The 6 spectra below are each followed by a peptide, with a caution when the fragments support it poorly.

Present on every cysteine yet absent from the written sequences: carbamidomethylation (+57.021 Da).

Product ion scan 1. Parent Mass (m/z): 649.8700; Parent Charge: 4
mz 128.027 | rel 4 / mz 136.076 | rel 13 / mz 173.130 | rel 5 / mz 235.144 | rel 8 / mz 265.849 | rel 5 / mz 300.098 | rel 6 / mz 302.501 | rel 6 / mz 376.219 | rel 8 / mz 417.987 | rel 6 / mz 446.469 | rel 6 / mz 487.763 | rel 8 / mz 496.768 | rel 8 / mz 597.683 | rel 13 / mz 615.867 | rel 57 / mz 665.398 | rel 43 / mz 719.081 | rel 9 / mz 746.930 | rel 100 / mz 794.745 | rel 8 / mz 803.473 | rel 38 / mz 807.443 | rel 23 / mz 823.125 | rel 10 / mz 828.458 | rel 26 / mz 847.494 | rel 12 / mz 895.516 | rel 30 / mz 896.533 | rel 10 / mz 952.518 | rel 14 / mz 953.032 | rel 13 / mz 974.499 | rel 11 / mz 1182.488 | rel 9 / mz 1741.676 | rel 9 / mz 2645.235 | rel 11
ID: LSLEHLNPSIYVGLRLSSLQAGTK
Match probability: 90%
Other possibilities: -
Chemical formula: C116H194N32O35; Residues whose order the peaks leave open: S2-L6, P8-S9, G13-Q20, A21-K24
Assignments: 746.930 (y14++) | 615.867 (y12++) | 665.398 (y13++) | 803.473 (y15++) | 895.516 (y17++) | 828.458 (y23+++) | 807.443 (b7) | 952.518 (y18++) | 136.076 (Imm-Y) | 974.499 (b9-NH3) | 376.219 (y4) | 173.130 (a2)

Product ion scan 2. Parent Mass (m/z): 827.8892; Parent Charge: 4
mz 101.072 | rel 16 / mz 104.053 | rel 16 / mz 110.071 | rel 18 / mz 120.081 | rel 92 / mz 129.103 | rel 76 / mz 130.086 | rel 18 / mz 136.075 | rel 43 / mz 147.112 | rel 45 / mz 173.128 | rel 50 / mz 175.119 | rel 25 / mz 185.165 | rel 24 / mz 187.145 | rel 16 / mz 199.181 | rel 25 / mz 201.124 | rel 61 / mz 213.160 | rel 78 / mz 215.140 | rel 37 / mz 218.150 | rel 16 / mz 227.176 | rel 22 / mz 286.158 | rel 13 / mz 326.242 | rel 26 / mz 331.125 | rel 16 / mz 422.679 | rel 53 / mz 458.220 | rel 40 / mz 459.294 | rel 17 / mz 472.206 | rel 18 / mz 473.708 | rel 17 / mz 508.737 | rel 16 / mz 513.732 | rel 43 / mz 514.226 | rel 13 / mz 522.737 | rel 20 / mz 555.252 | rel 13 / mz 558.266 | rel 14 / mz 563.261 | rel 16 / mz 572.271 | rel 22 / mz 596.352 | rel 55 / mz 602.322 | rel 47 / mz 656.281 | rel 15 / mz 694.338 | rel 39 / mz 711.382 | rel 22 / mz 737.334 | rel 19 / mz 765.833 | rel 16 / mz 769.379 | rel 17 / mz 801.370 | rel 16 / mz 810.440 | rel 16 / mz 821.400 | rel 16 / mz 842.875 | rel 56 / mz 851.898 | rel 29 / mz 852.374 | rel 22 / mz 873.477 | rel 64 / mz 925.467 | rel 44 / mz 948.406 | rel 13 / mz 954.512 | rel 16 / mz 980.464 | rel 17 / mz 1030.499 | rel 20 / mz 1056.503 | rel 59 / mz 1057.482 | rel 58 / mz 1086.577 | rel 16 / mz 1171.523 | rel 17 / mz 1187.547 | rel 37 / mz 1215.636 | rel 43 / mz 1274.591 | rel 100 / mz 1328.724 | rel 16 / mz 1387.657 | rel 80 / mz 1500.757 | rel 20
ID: (ac)-M(ox)MVDKDGDVTVTNDGATILSMMDVDHQIAK
Match probability: 65%
Other possibilities: (ac)-MM(ox)VDKDGDVTVTNDGATILSMMDVDHQIAK (prob. 25%)
Localization is not certain.
Assignments for the leading candidate: 1274.591 (y11) | 1387.657 (y12) | 129.103 (y1-H2O) | 201.124 (y2-NH3) | 1056.503 (y9) | 596.352 (y5) | 147.112 (y1) | 925.467 (y8) | 694.338 (y12++) | 1187.547 (y10) | 711.382 (y6) | 1500.757 (y13) | 1030.499 (y19++) | 130.086 (y1-NH3) | 110.071 (Imm-H) | 459.294 (y4) | 104.053 (Imm-M) | 331.125 (internal TND) | 810.440 (y7) | 101.072 (Imm-Q) | 218.150 (y2)

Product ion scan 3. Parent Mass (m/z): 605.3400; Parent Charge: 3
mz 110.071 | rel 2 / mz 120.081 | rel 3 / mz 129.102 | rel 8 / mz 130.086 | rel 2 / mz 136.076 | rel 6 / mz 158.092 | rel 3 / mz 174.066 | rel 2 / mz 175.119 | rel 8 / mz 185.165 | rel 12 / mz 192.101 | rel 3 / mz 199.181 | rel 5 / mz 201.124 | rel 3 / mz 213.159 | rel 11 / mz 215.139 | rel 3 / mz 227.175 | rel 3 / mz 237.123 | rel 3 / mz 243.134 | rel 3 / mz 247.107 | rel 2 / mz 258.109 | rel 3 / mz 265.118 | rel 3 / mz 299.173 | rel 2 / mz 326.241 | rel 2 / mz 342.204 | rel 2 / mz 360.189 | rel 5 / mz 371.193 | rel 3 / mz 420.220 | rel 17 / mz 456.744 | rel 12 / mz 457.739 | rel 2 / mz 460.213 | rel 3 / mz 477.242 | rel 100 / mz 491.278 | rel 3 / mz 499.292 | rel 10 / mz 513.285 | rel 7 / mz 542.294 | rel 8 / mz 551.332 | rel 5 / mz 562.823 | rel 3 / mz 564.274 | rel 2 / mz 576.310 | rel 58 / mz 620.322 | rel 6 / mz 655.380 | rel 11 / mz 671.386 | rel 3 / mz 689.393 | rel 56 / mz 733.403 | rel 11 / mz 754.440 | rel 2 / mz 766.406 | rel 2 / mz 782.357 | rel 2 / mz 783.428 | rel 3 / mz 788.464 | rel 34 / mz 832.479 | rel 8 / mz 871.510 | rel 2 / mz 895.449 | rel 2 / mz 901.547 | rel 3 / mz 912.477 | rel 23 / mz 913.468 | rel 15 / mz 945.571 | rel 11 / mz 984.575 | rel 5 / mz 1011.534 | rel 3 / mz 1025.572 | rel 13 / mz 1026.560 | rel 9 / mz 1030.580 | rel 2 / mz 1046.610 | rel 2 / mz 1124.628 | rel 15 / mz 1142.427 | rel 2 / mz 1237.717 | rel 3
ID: LDKGQIQEIVLVGGSTR as its M+1 isotope
Match probability: 90%
Other possibilities: -
Chemical formula: C78H137N23O26; Residues whose order the peaks leave open: L1-Q5, G14-T16
Assignments: 477.242 (y5) | 576.310 (y6) | 689.393 (y7) | 788.464 (y8) | 912.477 (b8) | 420.220 (y4) | 1124.628 (b10) | 1025.572 (b9) | 185.165 (internal IV-CO) | 456.744 (b8++) | 655.380 (b6) | 213.159 (internal IV) | 542.294 (b5) | 175.119 (y1) | 513.285 (b9++) | 215.139 (internal EI-CO) | 460.213 (y5-NH3) | 562.823 (b10++) | 201.124 (a2) | 901.547 (y9) | 258.109 (internal QE) | 371.193 (internal IQE) | 671.386 (y7-H2O) | 783.428 (b7) | 1237.717 (b11) | 158.092 (y1-NH3) | 243.134 (internal EI) | 1030.580 (y10) | 342.204 (internal EIV) | 895.449 (b8-NH3) | 766.406 (b7-NH3) | 299.173 (internal GQI)

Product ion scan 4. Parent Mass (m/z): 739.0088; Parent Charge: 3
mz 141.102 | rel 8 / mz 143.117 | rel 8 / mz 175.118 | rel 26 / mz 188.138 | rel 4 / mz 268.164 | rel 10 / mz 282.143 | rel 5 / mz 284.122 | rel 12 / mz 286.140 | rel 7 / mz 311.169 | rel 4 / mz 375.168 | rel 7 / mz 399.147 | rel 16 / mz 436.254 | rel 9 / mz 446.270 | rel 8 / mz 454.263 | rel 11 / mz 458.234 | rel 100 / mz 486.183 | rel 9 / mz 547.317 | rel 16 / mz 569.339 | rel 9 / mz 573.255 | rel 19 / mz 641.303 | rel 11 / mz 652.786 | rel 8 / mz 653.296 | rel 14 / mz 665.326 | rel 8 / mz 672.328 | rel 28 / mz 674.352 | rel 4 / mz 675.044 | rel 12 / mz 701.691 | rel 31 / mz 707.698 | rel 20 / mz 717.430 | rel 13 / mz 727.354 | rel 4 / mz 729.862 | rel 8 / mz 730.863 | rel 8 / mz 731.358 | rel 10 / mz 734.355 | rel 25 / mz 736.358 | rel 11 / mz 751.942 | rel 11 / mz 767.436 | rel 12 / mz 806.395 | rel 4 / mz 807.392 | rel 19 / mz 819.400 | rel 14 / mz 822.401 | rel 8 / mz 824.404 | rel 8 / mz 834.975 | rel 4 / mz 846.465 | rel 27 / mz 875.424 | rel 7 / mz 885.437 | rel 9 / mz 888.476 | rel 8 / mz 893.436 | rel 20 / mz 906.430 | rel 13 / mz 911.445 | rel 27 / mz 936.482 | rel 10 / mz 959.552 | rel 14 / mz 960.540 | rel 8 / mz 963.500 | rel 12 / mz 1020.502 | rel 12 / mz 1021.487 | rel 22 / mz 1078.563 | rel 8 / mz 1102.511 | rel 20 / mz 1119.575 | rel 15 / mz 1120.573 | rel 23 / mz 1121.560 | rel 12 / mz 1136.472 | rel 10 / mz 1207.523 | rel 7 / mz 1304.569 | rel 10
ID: (ac)-KPSVPDSASPADDSFVDPGER
Match probability: 99%
Other possibilities: -
Chemical formula: C94H143N25O37; Residues whose order the peaks leave open: K1-P2, S3-V4, P5-A8, P18-E20
Assignments: 458.234 (y4) | 672.328 (y6) | 911.445 (b9) | 175.118 (y1) | 893.436 (b9-H2O) | 573.255 (y5) | 807.392 (b8-NH3) | 399.147 (internal PADD) | 819.400 (y7) | 906.430 (y8) | 284.122 (internal PAD) | 454.263 (b4) | 736.358 (b7-NH3) | 1136.472 (y10) | 268.164 (b2) | 1304.569 (y12) | 486.183 (internal PADDS) | 436.254 (b4-H2O) | 824.404 (b8) | 143.117 (a1) | 652.786 (y12++) | 1207.523 (y11) | 806.395 (b8-H2O)

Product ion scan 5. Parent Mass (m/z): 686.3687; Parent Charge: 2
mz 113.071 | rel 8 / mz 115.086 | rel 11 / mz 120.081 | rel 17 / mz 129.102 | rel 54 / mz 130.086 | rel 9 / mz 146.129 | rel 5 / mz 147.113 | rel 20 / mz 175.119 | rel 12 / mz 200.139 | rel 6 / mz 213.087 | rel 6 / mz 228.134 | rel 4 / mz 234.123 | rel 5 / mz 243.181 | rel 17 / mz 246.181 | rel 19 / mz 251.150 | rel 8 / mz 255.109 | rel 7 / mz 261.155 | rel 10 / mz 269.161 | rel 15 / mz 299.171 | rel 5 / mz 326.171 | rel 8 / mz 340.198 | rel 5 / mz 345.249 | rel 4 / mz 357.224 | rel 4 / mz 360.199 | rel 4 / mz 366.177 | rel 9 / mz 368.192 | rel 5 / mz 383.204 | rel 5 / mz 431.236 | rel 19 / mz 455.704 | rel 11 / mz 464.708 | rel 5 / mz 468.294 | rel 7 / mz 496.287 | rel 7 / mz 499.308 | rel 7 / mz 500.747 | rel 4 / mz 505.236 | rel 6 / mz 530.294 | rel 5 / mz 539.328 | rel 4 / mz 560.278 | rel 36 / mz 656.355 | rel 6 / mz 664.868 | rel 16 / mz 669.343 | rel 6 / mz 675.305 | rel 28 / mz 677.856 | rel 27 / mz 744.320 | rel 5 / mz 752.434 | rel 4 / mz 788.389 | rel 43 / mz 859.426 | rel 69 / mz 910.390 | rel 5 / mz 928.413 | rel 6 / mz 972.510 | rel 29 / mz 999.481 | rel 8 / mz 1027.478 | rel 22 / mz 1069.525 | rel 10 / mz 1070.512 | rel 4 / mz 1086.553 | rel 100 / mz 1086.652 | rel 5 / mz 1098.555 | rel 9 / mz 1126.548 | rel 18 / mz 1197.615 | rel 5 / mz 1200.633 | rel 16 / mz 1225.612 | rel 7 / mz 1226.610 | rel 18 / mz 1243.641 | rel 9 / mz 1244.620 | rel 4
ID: KR(cit)NLALDEAGQR
Match probability: 99%
Other possibilities: -
Chemical formula: C56H98N20O20; Residues whose order the peaks leave open: G10-Q11
Assignments: 1086.553 (y10) | 859.426 (y8) | 788.389 (y7) | 560.278 (y5) | 972.510 (y9) | 675.305 (y6) | 677.856 (precursor-NH3++) | 431.236 (y4) | 1226.610 (y11-NH3) | 269.161 (b2-NH3) | 175.119 (y1) | 1069.525 (y10-NH3) | 1243.641 (y11) | 496.287 (b4-NH3) | 200.139 (internal NL-CO) | 299.171 (internal NLA) | 1197.615 (b11) | 383.204 (b3-NH3) | 228.134 (internal NL) | 360.199 (y3)

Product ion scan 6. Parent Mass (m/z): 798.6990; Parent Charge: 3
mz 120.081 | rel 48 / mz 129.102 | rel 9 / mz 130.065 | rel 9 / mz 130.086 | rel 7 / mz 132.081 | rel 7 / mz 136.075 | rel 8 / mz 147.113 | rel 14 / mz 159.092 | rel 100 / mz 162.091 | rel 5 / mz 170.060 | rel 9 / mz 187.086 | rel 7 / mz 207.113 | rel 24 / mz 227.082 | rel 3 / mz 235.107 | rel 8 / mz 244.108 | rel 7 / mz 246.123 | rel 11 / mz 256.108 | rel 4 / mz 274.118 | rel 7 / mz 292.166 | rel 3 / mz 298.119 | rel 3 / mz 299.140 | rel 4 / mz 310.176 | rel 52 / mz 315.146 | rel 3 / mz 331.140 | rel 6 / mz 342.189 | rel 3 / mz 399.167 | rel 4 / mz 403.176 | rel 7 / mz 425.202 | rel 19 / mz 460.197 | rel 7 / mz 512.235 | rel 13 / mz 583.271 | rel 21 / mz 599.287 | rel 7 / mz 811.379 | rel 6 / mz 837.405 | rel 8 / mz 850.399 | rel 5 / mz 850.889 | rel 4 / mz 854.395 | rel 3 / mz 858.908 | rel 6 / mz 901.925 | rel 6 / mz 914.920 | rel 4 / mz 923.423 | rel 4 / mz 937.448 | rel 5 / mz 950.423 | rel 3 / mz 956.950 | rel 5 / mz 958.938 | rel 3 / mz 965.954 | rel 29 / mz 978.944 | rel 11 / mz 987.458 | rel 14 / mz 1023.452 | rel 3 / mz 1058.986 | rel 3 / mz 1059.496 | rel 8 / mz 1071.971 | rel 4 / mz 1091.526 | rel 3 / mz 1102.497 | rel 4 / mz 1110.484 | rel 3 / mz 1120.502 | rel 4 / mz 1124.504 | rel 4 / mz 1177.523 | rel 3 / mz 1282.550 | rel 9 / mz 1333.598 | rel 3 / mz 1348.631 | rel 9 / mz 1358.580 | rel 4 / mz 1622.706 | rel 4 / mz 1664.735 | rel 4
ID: FSWGAEGQ(deam)RPGFGYGGRASDYK
Match probability: 65%
Other possibilities: FSWGAEGQRPGFGYGGR(cit)ASDYK (prob. 25%)
Localization is not certain.
Assignments for the leading candidate: 159.092 (Imm-W) | 310.176 (y2) | 120.081 (Imm-F) | 207.113 (a2) | 583.271 (y5) | 425.202 (y3) | 987.458 (y19++) | 147.113 (y1) | 512.235 (y4) | 246.123 (internal SW-CO) | 978.944 (y19-NH3++) | 129.102 (y1-H2O) | 136.075 (Imm-Y) | 235.107 (b2) | 244.108 (internal WG) | 130.086 (y1-NH3) | 403.176 (b3-H2O) | 274.118 (internal SW) | 460.197 (b4-H2O) | 331.140 (internal SWG) | 858.908 (y16++) | 850.399 (y16-NH3++) | 256.108 (internal SW-H2O) | 914.920 (y17-NH3++) | 923.423 (y17++) | 1124.504 (b21++) | 315.146 (internal WGA) | 342.189 (internal GGRA) | 292.166 (y2-H2O) | 958.938 (y18++)

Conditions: In terms of species, the sample is from Homo sapiens. Cleavage enzyme: trypsin. Tandem mass spectra were obtained by HCD.